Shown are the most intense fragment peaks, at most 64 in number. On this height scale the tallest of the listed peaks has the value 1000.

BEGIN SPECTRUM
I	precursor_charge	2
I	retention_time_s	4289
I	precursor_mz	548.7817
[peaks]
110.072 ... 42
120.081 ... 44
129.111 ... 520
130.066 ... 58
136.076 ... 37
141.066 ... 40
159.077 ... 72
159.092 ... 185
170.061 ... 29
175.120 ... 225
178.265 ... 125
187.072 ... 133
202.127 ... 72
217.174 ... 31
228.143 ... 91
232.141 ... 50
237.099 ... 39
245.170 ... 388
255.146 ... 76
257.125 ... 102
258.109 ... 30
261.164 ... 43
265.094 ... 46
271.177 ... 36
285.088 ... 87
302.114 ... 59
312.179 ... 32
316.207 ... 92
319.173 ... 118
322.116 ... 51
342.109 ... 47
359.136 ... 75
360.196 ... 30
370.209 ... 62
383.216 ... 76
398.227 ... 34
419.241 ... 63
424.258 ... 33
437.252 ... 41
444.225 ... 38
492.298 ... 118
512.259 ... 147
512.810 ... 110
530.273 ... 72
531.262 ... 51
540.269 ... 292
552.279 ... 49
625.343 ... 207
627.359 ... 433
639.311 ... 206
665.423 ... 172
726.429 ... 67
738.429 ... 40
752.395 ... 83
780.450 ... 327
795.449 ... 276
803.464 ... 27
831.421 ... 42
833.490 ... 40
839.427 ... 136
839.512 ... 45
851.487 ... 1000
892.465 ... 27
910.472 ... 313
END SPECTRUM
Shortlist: {"WDGLIEAHR": 0.99}
PTMs: none
Chemical formula: C49H73N15O14
Monoisotopic mass: 1095.5461 Da
Error: +2.5 ppm
Intensity explained: 26%
Cleavages seen: 8 of 8
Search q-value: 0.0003
Source protein: Uronate isomerase (uxaC, Q2KE20)
Position in protein: 227-235
Organism: Rhizobium etli
Order not shown by the fragments: none
Fragment ions:
  110.072 imm H
  159.092 imm W
  175.120 y1
  302.114 b2
  312.179 y2
  359.136 b3
  383.216 y3
  398.227 y7++
  512.259 y4
  540.269 parent-NH3++
  625.343 y5
  738.429 y6
  795.449 y7
  892.465 y8-H2O
  910.472 y8

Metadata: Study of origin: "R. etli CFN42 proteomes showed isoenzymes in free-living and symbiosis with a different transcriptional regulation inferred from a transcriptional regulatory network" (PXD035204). Sample species: Rhizobium etli CFN 42. Conditions of this sample: strain: CFN42; material: free-living cells; setting: free-living culture; time: 6 h growth; medium: minimal medium with ammonium chloride and succinate. Proteolytic enzyme: trypsin. Peptides were fragmented with HCD and the spectra were recorded on LTQ.